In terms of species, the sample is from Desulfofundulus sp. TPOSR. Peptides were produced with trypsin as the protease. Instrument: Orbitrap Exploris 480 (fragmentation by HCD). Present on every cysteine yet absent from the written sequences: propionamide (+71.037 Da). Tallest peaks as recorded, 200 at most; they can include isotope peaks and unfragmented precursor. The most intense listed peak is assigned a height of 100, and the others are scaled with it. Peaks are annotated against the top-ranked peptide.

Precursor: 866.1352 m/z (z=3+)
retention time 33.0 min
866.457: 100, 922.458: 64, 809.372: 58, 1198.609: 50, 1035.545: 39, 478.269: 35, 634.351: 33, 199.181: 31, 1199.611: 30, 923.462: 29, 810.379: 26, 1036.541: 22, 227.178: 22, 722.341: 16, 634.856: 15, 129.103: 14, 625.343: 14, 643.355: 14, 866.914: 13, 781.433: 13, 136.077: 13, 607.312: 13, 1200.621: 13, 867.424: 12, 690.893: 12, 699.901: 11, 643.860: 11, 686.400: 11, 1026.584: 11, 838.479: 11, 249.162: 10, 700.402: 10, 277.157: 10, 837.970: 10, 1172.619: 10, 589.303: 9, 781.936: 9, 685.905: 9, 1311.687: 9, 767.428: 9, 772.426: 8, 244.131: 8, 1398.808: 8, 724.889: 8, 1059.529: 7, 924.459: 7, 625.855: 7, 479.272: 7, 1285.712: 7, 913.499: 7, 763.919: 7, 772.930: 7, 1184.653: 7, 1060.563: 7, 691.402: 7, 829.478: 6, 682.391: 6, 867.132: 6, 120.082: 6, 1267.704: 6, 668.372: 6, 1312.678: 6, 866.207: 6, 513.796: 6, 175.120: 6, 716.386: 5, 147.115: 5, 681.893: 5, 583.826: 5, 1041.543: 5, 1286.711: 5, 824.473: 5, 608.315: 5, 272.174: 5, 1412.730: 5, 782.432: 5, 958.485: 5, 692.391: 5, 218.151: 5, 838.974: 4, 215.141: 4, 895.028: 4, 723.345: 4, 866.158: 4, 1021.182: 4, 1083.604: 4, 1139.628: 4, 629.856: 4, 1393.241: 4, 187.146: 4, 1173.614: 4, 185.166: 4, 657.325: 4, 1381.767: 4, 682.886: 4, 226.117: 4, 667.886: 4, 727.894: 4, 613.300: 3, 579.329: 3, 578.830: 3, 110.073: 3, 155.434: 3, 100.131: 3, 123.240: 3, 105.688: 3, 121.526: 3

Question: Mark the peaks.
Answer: 147.115 is y1; 218.151 is y2; 478.269 is y4; 607.312 is y5; 722.341 is y6; 809.372 is y7; 922.458 is y8; 1035.545 is y9; 1198.609 is y10; 1311.687 is y11; 1412.730 is y12; 227.178 is b2; 913.499 is b8; 1026.584 is b9; 513.796 is b9++; 1083.604 is b10; 1184.653 is b11; 1285.712 is b12; 643.355 is b12++; 1398.808 is b13; 699.901 is b13++; 781.433 is b14++; 837.970 is b15++; 129.103 is y1-H2O; 589.303 is y5-H2O; 767.428 is b7-NH3; 583.826 is b11-H2O++; 1267.704 is b12-H2O; 634.351 is b12-H2O++; 1381.767 is b13-NH3; 690.893 is b13-H2O++; 772.426 is b14-H2O++; 199.181 is a2; 187.146 is int. TI-CO; 215.141 is int. TI; 244.131 is int. DK; 249.162 is int. IY-CO; 277.157 is int. IY; 136.077 is imm. Y; 479.272 is y4 isotope; 608.315 is y5 isotope; 634.856 is b12-H2O++ isotope; 643.860 is b12++ isotope; 700.402 is b13++ isotope; 723.345 is y6 isotope; 772.930 is b14-H2O++ isotope; 781.936 is b14++ isotope; 782.432 is b14++ 2nd isotope; 810.379 is y7 isotope; 838.479 is b15++ isotope; 838.974 is b15++ 2nd isotope; 923.462 is y8 isotope; 924.459 is y8 2nd isotope; 1036.541 is y9 isotope; 1199.611 is y10 isotope; 1200.621 is y10 2nd isotope; 1286.711 is b12 isotope

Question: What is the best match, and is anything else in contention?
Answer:
* LLDKKGQ[Deamidated]ELGTTIYLISDEPYAK [90%]

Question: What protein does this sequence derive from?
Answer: Pyridoxal phosphate-dependent aminotransferase (GFC01_11830, A0A6N7IS50, Desulfofundulus thermobenzoicus), residues 196 to 218.

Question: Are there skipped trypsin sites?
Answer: The chain stayed uncut after K4 and K5, which makes 2.

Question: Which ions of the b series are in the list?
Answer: b2, b8, b9, b10, b11, b12, b13, b14 and b15.